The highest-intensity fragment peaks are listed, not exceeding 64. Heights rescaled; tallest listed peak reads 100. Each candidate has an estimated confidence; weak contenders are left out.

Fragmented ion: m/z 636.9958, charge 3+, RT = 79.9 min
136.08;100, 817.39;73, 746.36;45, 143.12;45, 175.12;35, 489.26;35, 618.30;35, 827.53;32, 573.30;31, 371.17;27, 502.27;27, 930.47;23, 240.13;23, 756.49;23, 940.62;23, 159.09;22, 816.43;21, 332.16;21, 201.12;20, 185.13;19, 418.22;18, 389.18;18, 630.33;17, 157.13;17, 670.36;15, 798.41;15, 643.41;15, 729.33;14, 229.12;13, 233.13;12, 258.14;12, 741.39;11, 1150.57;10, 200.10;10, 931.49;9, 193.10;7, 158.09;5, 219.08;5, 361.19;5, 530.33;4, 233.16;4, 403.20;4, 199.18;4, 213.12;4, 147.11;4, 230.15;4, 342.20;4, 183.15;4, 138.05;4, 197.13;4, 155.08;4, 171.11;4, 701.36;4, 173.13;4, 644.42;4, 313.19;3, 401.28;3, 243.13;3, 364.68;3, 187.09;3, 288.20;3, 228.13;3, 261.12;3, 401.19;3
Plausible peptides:
  [Carbamidomethyl]-ISM[Oxidation]LAVAGYLAQEAGWR 85%
Calculated mass: 1907.9564 Da | Precursor error: +4.8 ppm | Bonds covered: 13 of 16 | Protein match: Fucoxanthin-chlorophyll a-c binding protein B, chloroplastic (FCPB, Q08585) | Organism: Phaeodactylum tricornutum
Fragment matches: {"175.12": "y1", "361.19": "y2", "418.22": "y3", "489.26": "y4", "618.30": "y5", "746.36": "y6", "817.39": "y7", "930.47": "y8", "1150.57": "y10", "502.27": "y14+++", "171.11": "b1", "258.14": "b2", "816.43": "b8", "158.09": "y1-NH3", "401.19": "y3-NH3", "729.33": "y6-NH3", "364.68": "y6-H2O++", "240.13": "b2-H2O", "670.36": "b6-H2O", "741.39": "b7-H2O", "798.41": "b8-H2O", "143.12": "a1", "230.15": "a2", "157.13": "int(LA-CO)", "185.13": "int(LA)", "200.10": "int(AQ)", "228.13": "int(VAG)", "233.13": "int(M[Oxidation]L-CO)", "261.12": "int(M[Oxidation]L)", "313.19": "int(LAQ)", "332.16": "int(M[Oxidation]LA)", "136.08": "immonium Y", "159.09": "immonium W"}

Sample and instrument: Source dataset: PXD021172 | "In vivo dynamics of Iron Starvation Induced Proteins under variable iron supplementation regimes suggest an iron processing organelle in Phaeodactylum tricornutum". The sample analysed here came from Phaeodactylum tricornutum. Experimental condition: material: cells. enzyme=trypsin. The spectra were recorded on Q Exactive Plus.